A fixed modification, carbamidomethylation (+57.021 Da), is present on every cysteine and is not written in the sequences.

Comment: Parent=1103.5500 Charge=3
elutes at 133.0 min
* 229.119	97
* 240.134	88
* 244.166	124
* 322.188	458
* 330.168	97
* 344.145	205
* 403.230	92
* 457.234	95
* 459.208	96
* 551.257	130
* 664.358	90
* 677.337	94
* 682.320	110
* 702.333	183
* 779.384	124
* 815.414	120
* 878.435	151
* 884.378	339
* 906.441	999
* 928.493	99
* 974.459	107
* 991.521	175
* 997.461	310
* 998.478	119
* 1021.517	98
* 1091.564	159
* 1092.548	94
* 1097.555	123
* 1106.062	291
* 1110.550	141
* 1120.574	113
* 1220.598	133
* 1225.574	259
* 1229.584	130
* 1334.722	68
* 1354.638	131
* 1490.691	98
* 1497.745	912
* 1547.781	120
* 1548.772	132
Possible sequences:
- [Carbamyl]-EINRVYKEMYKTDLEKDIISDTSGDFR, 0.90
Modified residues: carbamylation on the N-terminus | Chemical formula: C143H226N38O50S | Calculated mass: 3307.6031 Da | Bonds covered: 8 of 26 | Order not shown by the fragments: E1-K11, T12-E15, S20-D21, T22-D25, F26-R27
Marked peaks: 229.119 = int(DL); 322.188 = y2; 330.168 = int(TDL); 459.208 = int(TDLE); 677.337 = y12++; 682.320 = y6; 884.378 = y8; 906.441 = y16++; 928.493 = b7-H2O; 997.461 = y9; 1092.548 = y10-H2O; 1097.555 = precursor-H2O+++; 1110.550 = y10; 1225.574 = y11; 1497.745 = b11

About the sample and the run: The specimen is from Homo sapiens. Conditions of this sample: material: colon mucosa biopsy (sigmoid); clinical group: healthy control; method: nanoLC C18, Q Exactive Plus, positive DDA, label-free. Precursor fragmentation: HCD.